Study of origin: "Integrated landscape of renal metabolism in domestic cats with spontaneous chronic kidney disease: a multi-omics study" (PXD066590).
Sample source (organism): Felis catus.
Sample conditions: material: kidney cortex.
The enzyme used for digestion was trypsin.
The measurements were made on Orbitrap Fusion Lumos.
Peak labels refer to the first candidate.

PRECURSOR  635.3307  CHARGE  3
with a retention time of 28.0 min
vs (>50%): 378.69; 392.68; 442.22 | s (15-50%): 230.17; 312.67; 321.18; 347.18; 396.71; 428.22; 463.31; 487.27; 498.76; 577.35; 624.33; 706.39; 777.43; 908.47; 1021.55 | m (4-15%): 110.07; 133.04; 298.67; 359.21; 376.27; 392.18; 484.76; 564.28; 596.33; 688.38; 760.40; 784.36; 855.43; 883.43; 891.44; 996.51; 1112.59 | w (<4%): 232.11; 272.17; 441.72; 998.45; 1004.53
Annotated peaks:
m/z 110.07: Imm-H
m/z 133.04: Imm-C(cam)
m/z 230.17: intact tag
m/z 312.67: b3++
m/z 359.21: b1
m/z 376.27: y1
m/z 392.68: b4++
m/z 442.22: b5++
m/z 463.31: y2
m/z 487.27: b2
m/z 498.76: b6++
m/z 564.28: b7++
m/z 577.35: y3
m/z 596.33: a3
m/z 624.33: b3
m/z 688.38: y4-H2O
m/z 706.39: y4
m/z 760.40: y5-NH3
m/z 777.43: y5
m/z 784.36: b4
m/z 855.43: a5
m/z 883.43: b5
m/z 891.44: y6-NH3
m/z 908.47: y6
m/z 996.51: b6
m/z 1004.53: y7-NH3
m/z 1021.55: y7
Leading candidate: (tmt)-EQHC(cam)VIMAENSK(tmt) - near certain
Modified residues: a TMT 6/10/11-plex tag on the N-terminus, carbamidomethylation on C4 and a TMT 6/10/11-plex tag on K12
Chemical formula: C74[13C]8H136N20[15N]2O25S2
Theoretical neutral mass: 1902.9697 Da
Mass error: +0.3 ppm
Share of listed intensity explained: 70%
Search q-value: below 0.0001
From protein: Plasminogen (PLG, A0ABI7ZLQ3)
Neutral mass: 1902.970 Da